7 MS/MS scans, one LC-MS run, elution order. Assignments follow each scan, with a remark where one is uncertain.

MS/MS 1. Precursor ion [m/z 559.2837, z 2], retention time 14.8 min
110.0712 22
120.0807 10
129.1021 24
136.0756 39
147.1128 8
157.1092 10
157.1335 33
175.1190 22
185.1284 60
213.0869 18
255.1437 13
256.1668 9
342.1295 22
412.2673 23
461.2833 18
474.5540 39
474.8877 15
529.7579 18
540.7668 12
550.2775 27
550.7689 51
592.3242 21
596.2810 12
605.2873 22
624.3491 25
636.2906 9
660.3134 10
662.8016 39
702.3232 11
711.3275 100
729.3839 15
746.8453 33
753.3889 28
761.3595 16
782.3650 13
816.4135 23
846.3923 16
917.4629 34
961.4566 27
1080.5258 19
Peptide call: RPVEGFGCPR
ID confidence: 90%
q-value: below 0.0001; Protein match: Uracil-DNA glycosylase superfamily (Amuc_0211, B2UMA6); Species: Akkermansia muciniphila
Explained peaks: imm(F) = 120.0807, y1-H2O = 157.1092, y1 = 175.1190, y2-NH3 = 255.1437, precursor-H2O^2+ = 550.2775, precursor-NH3^2+ = 550.7689, y6 = 636.2906, b8 = 846.3923, y9 = 961.4566
Likely co-fragmented peptide: RIAAPDEYTSHMGTK, charge 3, m/z 559.61; its peaks: y1 = 147.1128, b4 = 412.2673, b6 = 624.3491, y6 = 660.3134, b7 = 753.3889, y7 = 761.3595

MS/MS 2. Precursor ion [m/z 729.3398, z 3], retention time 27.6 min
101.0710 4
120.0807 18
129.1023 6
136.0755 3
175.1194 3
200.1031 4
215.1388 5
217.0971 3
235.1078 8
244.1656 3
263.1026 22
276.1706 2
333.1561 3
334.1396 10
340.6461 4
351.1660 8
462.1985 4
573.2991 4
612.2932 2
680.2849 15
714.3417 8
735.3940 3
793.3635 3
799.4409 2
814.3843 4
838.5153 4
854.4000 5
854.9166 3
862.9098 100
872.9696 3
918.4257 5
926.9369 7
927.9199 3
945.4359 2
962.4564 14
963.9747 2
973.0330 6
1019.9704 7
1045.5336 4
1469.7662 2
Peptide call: FDAQPAEYRESVLPSSCMR
ID confidence: 99%
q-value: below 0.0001; Protein match: Transketolase (Amuc_0530, B2UNZ8); Species: Akkermansia muciniphila
Explained peaks: imm(Q) = 101.0710, imm(F) = 120.0807, imm(Y) = 136.0755, y1 = 175.1194, int. AQ = 200.1031, a2 = 235.1078, b2 = 263.1026, b3 = 334.1396, y6^2+ = 340.6461, b4 = 462.1985, y6 = 680.2849, y12^2+ = 714.3417, y7 = 793.3635, y14^2+ = 814.3843, y15-NH3^2+ = 854.4000, y15^2+ = 862.9098, y16-NH3^2+ = 918.4257, y16^2+ = 926.9369, y17^2+ = 962.4564, y18^2+ = 1019.9704

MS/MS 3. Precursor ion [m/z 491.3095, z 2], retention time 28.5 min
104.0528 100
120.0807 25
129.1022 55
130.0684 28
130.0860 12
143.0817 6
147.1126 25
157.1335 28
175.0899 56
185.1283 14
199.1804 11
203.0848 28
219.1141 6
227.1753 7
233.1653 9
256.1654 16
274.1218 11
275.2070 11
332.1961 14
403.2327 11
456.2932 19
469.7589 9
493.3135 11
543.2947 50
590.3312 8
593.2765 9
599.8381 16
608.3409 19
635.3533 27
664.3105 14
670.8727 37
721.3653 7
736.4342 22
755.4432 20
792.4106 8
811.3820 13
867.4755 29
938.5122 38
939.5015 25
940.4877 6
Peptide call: ILAIDPAIR
ID confidence: 90%
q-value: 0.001; Protein match: Crossover junction endodeoxyribonuclease RuvC (ruvC, B2UP63); Species: Akkermansia muciniphila
Explained peaks: a2 = 199.1804, b2 = 227.1753, y4 = 456.2932, y7 = 755.4432
Likely co-fragmented peptide: MAAIFAMKDAFKK, charge 3, m/z 491.27; its peaks: y1 = 147.1126, b2 = 203.0848, b3 = 274.1218, y2 = 275.2070, y4 = 493.3135, y5 = 608.3409, y6 = 736.4342, y7 = 867.4755, y8 = 938.5122

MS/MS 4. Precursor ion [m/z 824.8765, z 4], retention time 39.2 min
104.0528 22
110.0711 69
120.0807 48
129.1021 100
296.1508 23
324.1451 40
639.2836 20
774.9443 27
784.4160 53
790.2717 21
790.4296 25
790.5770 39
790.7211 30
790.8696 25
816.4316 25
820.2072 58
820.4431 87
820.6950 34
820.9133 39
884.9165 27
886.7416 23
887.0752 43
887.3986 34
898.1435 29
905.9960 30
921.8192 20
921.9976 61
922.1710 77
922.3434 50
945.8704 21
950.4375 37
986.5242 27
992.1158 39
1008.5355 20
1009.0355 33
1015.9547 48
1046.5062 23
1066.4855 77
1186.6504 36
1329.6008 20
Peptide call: HWDVTPDDAKTMMEQAVWCPANREYFR
ID confidence: 60%
Competing matches: another sequence or form (40%)
Explained peaks: imm(M) = 104.0528, imm(H) = 110.0711, imm(F) = 120.0807, a2 = 296.1508, b2 = 324.1451, b5 = 639.2836, y14^2+ = 884.9165, y22^3+ = 886.7416, y22^3+ isotope = 887.0752, y15^2+ = 950.4375, y16^2+ = 1015.9547, y17^2+ = 1066.4855, y22^2+ = 1329.6008

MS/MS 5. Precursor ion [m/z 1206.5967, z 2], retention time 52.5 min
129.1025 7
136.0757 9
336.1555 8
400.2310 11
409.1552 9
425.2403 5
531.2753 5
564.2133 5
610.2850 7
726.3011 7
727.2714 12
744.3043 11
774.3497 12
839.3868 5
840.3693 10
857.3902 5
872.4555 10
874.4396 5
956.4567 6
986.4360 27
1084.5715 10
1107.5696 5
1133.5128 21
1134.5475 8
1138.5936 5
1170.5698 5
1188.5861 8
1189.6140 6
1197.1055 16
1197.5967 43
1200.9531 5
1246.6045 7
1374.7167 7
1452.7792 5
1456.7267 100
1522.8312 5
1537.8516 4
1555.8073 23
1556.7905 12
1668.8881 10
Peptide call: TAYMNYIVPLLFPDNEMPAGR
ID confidence: 99%
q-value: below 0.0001; Protein match: Glycosyl transferase family 2 (Amuc_0941, B2UQN8); Species: Akkermansia muciniphila
Explained peaks: imm(Y) = 136.0757, b3 = 336.1555, y4 = 400.2310, int. YMN = 409.1552, y5 = 531.2753, b5-NH3 = 564.2133, b6-H2O = 726.3011, b6-NH3 = 727.2714, b6 = 744.3043, y7 = 774.3497, b7-H2O = 839.3868, b7-NH3 = 840.3693, b7 = 857.3902, b8 = 956.4567, y9 = 986.4360, y10 = 1133.5128, precursor-H2O^2+ = 1197.5967, y11 = 1246.6045, y13 = 1456.7267, y14 = 1555.8073, y15 = 1668.8881

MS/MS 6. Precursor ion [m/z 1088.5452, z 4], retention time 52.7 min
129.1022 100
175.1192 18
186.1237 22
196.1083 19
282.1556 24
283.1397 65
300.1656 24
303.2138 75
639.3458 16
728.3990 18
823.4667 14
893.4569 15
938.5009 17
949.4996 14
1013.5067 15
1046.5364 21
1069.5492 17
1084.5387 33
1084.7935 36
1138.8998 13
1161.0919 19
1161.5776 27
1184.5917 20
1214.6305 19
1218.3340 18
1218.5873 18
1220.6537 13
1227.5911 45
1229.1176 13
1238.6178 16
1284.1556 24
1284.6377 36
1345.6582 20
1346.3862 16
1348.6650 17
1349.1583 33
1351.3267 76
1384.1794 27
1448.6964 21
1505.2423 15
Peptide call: NGKPELAIDFEKLEAELSNDILAEGEERYQFTWPDKR
ID confidence: 90%
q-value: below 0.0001; Protein match: site-specific DNA-methyltransferase (adenine-specific) (Amuc_1521, B2ULF5); Species: Akkermansia muciniphila
Explained peaks: y1 = 175.1192, int. GK = 186.1237, b3-H2O = 282.1556, b3-NH3 = 283.1397, b3 = 300.1656, y2 = 303.2138, b6 = 639.3458, b13^2+ = 728.3990, b8 = 823.4667, b9 = 938.5009, y7 = 949.4996, y26^3+ = 1046.5364, y17^2+ = 1069.5492, y20-H2O^2+ = 1218.5873, b22^2+ = 1220.6537, y20^2+ = 1227.5911, y22^2+ = 1348.6650, b25^2+ = 1349.1583, y34^3+ = 1351.3267, y23^2+ = 1384.1794, y24^2+ = 1448.6964, y25^2+ = 1505.2423

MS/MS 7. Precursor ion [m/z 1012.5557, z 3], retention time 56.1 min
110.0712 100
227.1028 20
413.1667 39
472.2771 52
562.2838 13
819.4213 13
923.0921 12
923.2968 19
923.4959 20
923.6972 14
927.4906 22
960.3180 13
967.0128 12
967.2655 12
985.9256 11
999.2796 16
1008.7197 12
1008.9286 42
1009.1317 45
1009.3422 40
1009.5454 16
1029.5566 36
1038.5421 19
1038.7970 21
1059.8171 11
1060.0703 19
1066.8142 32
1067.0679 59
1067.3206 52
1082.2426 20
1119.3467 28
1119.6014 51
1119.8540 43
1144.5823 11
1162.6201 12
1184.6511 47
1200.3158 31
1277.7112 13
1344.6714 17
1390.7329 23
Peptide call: AALPEADPLIANFIRSEVLVEMAIPEVK
ID confidence: 60%
Competing matches: another sequence or form (40%)
Explained peaks: y4 = 472.2771, y21^2+ = 1184.6511, y23^2+ = 1277.7112, y25^2+ = 1390.7329

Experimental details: Taxonomy: Akkermansia muciniphila ATCC BAA-835. Protease: trypsin. Mass spectrometer Orbitrap Exploris 480, fragmentation HCD.